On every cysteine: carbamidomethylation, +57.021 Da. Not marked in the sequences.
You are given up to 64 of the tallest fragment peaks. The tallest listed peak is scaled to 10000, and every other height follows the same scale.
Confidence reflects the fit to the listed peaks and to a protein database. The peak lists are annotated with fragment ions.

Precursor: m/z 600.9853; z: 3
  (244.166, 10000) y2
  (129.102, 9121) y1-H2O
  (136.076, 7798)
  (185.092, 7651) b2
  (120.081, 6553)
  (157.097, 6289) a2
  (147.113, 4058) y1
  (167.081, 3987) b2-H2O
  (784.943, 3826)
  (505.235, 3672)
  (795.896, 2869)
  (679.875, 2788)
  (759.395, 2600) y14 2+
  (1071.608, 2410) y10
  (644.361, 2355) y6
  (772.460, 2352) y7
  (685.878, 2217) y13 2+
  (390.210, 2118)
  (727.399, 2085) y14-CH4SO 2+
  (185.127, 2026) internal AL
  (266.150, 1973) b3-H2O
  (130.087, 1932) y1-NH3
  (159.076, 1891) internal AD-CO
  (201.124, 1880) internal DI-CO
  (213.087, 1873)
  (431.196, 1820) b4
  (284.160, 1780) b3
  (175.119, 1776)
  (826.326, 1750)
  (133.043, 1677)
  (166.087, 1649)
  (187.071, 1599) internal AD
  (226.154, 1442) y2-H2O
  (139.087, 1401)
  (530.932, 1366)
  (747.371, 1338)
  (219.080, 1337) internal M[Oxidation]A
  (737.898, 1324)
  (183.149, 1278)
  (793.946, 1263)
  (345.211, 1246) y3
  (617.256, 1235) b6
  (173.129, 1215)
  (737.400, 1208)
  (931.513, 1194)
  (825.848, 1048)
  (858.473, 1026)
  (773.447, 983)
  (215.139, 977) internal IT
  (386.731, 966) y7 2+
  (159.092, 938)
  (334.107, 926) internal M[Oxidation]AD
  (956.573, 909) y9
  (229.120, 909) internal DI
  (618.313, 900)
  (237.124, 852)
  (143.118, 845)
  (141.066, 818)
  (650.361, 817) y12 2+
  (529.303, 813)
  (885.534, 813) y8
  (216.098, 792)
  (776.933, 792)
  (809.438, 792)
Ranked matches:
#1 [Delta:H(2)C(2)]-ASVM[Oxidation]ADIDALKADITPK - 90%
Matched intensity: 57%
Backbone bonds with an ion: 13 of 16
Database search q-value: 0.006

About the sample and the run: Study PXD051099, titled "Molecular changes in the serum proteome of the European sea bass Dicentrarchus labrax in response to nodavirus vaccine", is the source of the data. The sample was prepared from Dicentrarchus labrax. Sample conditions: material: blood serum. Enzyme used for proteolysis: trypsin. Which instrument? Orbitrap Exploris 480.